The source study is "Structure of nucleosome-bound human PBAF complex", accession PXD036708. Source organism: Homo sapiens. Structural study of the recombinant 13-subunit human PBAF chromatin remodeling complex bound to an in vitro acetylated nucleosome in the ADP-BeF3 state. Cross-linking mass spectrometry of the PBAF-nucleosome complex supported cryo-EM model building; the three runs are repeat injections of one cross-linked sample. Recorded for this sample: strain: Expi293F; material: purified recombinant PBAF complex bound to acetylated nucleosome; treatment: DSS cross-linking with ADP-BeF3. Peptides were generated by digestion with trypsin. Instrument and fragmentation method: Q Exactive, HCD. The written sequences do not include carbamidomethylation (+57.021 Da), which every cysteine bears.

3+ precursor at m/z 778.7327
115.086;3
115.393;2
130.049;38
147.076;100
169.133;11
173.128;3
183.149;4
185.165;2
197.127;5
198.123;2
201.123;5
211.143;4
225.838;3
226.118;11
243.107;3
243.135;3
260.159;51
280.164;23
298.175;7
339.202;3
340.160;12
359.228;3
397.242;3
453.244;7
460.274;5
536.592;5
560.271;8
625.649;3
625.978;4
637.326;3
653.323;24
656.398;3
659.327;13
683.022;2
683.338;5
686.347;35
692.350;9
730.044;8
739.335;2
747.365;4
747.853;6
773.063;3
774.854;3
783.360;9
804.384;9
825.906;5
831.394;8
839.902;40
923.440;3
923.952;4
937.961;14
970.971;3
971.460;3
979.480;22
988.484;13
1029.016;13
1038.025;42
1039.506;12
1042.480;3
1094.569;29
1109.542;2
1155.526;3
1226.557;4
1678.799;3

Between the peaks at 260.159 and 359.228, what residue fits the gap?
Observed 99.069, residue mass 99.068, matched to valine (V).

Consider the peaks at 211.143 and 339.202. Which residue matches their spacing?
Subtraction gives 128.059, which matches the residue mass of glutamine (Q) (128.059).

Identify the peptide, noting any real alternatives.
IPQNPSPHTHQQQNAPVTVIQ
Probability: 99%

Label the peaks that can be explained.
147.076 [y1] | 260.159 [y2] | 359.228 [y3] | 460.274 [y4] | 656.398 [y6] | 211.143 [b2] | 339.202 [b3] | 453.244 [b4] | 637.326 [b6] | 1109.542 [b10] | 683.338 [b12(2+)] | 747.365 [b13(2+)] | 804.384 [b14(2+)] | 1678.799 [b15] | 839.902 [b15(2+)] | 937.961 [b17(2+)] | 988.484 [b18(2+)] | 1038.025 [b19(2+)] | 1094.569 [b20(2+)] | 130.049 [y1-NH3] | 243.135 [y2-NH3] | 831.394 [b15-NH3(2+)] | 979.480 [b18-H2O(2+)] | 1029.016 [b19-H2O(2+)] | 183.149 [a2] | 773.063 [precursor-NH3(3+)] | 169.133 [int PV-CO] | 173.128 [int VT-CO] | 197.127 [int PV] | 198.123 [int PQ-CO] | 201.123 [int VT] | 226.118 [int PQ] | 243.107 [int QN] | 280.164 [int PVT-H2O] | 298.175 [int PVT] | 340.160 [int PQN] | 397.242 [int PVTV]

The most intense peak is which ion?
m/z 147.076, ion y1, the last residue (Q), charge 1+.

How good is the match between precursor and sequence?
Compared with the calculated m/z (778.7365), the error amounts to -4.9 ppm.

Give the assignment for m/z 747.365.
The signal at m/z 747.365 corresponds to b13(2+), namely the first 13 residues (IPQNPSPHTHQQQ), charge 2+.